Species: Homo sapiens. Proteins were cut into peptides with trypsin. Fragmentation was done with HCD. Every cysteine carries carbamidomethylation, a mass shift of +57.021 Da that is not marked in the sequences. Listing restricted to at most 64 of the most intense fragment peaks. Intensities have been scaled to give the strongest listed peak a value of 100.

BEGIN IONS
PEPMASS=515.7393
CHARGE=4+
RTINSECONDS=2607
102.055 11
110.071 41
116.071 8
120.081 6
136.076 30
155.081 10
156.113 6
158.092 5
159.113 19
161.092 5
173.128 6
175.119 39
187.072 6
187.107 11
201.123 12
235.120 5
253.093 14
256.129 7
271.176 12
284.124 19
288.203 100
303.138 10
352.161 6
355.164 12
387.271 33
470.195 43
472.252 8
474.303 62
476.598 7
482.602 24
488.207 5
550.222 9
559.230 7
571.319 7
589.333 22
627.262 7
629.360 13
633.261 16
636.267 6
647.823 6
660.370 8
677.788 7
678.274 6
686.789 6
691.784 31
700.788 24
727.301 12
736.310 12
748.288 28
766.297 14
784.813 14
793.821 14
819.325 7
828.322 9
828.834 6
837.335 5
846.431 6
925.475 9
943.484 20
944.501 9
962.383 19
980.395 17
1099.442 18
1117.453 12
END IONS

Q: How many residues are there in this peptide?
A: Length: 18 residues.

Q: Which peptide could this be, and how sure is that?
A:
1. ESRDYDVDHPGEADSVLR (0.99)

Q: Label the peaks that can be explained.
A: 102.055 [a1] | 110.071 [immonium H] | 136.076 [immonium Y] | 155.081 [internal PG] | 158.092 [y1-NH3] | 159.113 [internal SV-CO] | 175.119 [y1] | 187.072 [internal GE] | 187.107 [internal SV] | 235.120 [internal HP] | 253.093 [internal DH] | 271.176 [y2-NH3] | 284.124 [internal PGE] | 288.203 [y2] | 352.161 [internal VDH] | 355.164 [internal PGEA] | 387.271 [y3] | 470.195 [b4-H2O] | 474.303 [y4] | 488.207 [b4] | 550.222 [b9-H2O++] | 559.230 [b9++] | 571.319 [y5-H2O] | 589.333 [y5] | 627.262 [b11-H2O++] | 633.261 [b5-H2O] | 636.267 [b11++] | 647.823 [y12++] | 660.370 [y6] | 691.784 [b12-H2O++] | 700.788 [b12++] | 727.301 [b13-H2O++] | 736.310 [b13++] | 748.288 [b6-H2O] | 766.297 [b6] | 784.813 [b14-H2O++] | 793.821 [b14++] | 837.335 [b15++] | 846.431 [y8] | 925.475 [y9-H2O] | 943.484 [y9] | 962.383 [b8-H2O] | 980.395 [b8] | 1099.442 [b9-H2O] | 1117.453 [b9]